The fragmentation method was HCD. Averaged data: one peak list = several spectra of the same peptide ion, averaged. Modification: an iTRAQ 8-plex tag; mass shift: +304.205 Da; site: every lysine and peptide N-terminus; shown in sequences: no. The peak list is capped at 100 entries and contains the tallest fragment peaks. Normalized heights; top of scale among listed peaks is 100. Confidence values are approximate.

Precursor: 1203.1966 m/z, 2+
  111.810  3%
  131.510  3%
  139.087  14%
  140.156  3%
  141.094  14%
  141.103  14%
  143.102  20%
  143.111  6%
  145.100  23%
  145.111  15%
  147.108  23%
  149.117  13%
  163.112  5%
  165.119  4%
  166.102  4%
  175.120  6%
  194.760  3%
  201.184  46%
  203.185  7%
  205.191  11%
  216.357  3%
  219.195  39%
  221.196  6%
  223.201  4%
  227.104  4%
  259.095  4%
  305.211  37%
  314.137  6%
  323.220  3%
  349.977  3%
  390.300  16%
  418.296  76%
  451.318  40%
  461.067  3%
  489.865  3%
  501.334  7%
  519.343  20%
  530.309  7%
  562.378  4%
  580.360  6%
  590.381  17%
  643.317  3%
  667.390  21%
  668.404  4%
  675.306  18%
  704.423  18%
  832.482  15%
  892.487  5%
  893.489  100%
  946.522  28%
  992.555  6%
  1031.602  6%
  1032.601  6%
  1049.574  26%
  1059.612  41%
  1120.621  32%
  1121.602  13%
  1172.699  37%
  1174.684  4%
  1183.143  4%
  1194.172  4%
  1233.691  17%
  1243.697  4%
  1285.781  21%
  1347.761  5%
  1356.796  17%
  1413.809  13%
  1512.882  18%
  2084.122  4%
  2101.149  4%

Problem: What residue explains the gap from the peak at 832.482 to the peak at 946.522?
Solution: Gap of 114.040 observed, consistent with residue mass 114.043 for asparagine (N).

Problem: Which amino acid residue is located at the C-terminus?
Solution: Lysine, K.

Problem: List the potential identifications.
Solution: ITANQNLIIAGVPESEK (confidence 0.99)

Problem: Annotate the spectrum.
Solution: {"int PE": 227.104, "whole tag": 305.211, "int PES": 314.137, "a1": 390.300, "b1": 418.296, "y1": 451.318, "b2-H2O": 501.334, "b2": 519.343, "a3": 562.378, "y2": 580.360, "b3": 590.381, "y3": 667.390, "y3 13C": 668.404, "b4": 704.423, "b5": 832.482, "y5": 893.489, "b6": 946.522, "y6": 992.555, "a7": 1031.602, "a7 13C": 1032.601, "y7": 1049.574, "b7": 1059.612, "y8": 1120.621, "b8": 1172.699, "precursor-H2O^2+": 1194.172, "y9": 1233.691, "b9": 1285.781, "b10": 1356.796, "b12": 1512.882}

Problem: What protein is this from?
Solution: Sulfite reductase [NADPH] hemoprotein beta-component (cysI, P17846), residues 392 to 408.

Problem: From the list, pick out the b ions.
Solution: b1, b2, b3, b4, b5, b6, b7, b8, b9, b10 and b12.